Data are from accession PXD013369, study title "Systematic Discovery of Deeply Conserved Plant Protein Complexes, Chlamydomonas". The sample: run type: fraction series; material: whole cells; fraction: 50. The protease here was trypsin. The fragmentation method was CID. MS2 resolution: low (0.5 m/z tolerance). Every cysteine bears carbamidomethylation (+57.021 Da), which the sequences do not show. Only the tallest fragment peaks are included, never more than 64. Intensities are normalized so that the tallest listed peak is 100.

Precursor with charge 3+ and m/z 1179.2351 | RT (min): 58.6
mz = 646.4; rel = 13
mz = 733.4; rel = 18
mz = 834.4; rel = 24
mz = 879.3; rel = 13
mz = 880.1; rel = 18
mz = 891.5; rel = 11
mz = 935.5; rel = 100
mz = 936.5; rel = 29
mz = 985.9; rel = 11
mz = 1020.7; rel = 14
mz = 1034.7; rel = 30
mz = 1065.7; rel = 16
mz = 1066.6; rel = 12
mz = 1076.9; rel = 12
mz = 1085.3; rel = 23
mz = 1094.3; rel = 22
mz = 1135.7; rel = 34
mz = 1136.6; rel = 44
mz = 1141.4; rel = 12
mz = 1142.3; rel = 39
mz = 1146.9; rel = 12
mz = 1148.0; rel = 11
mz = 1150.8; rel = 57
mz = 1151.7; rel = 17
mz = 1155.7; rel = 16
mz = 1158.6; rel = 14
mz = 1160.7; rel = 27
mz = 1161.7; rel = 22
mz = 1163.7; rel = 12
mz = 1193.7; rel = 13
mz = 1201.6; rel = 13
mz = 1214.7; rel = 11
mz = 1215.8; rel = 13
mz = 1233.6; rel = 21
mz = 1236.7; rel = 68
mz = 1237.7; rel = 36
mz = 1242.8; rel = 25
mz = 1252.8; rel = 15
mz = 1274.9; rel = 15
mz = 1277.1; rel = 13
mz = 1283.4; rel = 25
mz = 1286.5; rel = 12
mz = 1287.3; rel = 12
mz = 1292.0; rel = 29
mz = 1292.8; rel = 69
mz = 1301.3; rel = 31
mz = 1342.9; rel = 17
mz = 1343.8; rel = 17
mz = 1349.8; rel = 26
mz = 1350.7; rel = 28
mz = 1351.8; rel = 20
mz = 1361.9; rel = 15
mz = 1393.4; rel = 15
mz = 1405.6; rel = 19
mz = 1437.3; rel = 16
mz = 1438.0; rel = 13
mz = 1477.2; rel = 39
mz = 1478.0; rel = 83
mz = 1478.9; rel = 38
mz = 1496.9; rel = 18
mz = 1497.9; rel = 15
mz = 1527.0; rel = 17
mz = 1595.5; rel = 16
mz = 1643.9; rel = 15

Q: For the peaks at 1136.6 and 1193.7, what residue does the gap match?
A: The gap is 57.1, which matches glycine (G), residue mass 57.0.

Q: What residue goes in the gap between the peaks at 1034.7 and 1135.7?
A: The gap comes to 101.0. The residue that fits is threonine (T), residue mass 101.0.

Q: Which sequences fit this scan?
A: {"HTGPGVLSMANAGPDTNGSQFFITTVTTSWLDGR": "near certain"}

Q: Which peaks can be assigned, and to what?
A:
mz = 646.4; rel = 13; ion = y5+
mz = 733.4; rel = 18; ion = y6+
mz = 834.4; rel = 24; ion = y7+
mz = 879.3; rel = 13; ion = none
mz = 880.1; rel = 18; ion = none
mz = 891.5; rel = 11; ion = none
mz = 935.5; rel = 100; ion = y8+
mz = 936.5; rel = 29; ion = y8+ isotope
mz = 985.9; rel = 11; ion = none
mz = 1020.7; rel = 14; ion = b21++
mz = 1034.7; rel = 30; ion = y9+
mz = 1065.7; rel = 16; ion = none
mz = 1066.6; rel = 12; ion = none
mz = 1076.9; rel = 12; ion = none
mz = 1085.3; rel = 23; ion = none
mz = 1094.3; rel = 22; ion = b22++
mz = 1135.7; rel = 34; ion = y10+
mz = 1136.6; rel = 44; ion = b12+
mz = 1141.4; rel = 12; ion = none
mz = 1142.3; rel = 39; ion = none
mz = 1146.9; rel = 12; ion = none
mz = 1148.0; rel = 11; ion = none
mz = 1150.8; rel = 57; ion = b23++
mz = 1151.7; rel = 17; ion = none
mz = 1155.7; rel = 16; ion = none
mz = 1158.6; rel = 14; ion = none
mz = 1160.7; rel = 27; ion = none
mz = 1161.7; rel = 22; ion = none
mz = 1163.7; rel = 12; ion = none
mz = 1193.7; rel = 13; ion = b13+
mz = 1201.6; rel = 13; ion = none
mz = 1214.7; rel = 11; ion = none
mz = 1215.8; rel = 13; ion = none
mz = 1233.6; rel = 21; ion = none
mz = 1236.7; rel = 68; ion = y11+
mz = 1237.7; rel = 36; ion = y11+ isotope
mz = 1242.8; rel = 25; ion = b25-H2O++
mz = 1252.8; rel = 15; ion = none
mz = 1274.9; rel = 15; ion = none
mz = 1277.1; rel = 13; ion = none
mz = 1283.4; rel = 25; ion = none
mz = 1286.5; rel = 12; ion = none
mz = 1287.3; rel = 12; ion = none
mz = 1292.0; rel = 29; ion = none
mz = 1292.8; rel = 69; ion = none
mz = 1301.3; rel = 31; ion = b26++
mz = 1342.9; rel = 17; ion = b27-H2O++
mz = 1343.8; rel = 17; ion = none
mz = 1349.8; rel = 26; ion = y12+
mz = 1350.7; rel = 28; ion = none
mz = 1351.8; rel = 20; ion = none
mz = 1361.9; rel = 15; ion = none
mz = 1393.4; rel = 15; ion = none
mz = 1405.6; rel = 19; ion = b15+
mz = 1437.3; rel = 16; ion = none
mz = 1438.0; rel = 13; ion = y27++
mz = 1477.2; rel = 39; ion = none
mz = 1478.0; rel = 83; ion = none
mz = 1478.9; rel = 38; ion = none
mz = 1496.9; rel = 18; ion = y13+
mz = 1497.9; rel = 15; ion = y13+ isotope
mz = 1527.0; rel = 17; ion = none
mz = 1595.5; rel = 16; ion = b31++
mz = 1643.9; rel = 15; ion = y14+

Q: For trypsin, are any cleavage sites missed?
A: No, none.

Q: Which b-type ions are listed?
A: b12, b13, b15, b21, b22, b23, b26 and b31.

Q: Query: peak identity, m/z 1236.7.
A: The ion y11+ accounts for m/z 1236.7: the last 11 residues (TTVTTSWLDGR), charge 1+.

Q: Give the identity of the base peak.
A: mz=935.5; ion=y8+; description=the last 8 residues (TTSWLDGR), charge 1+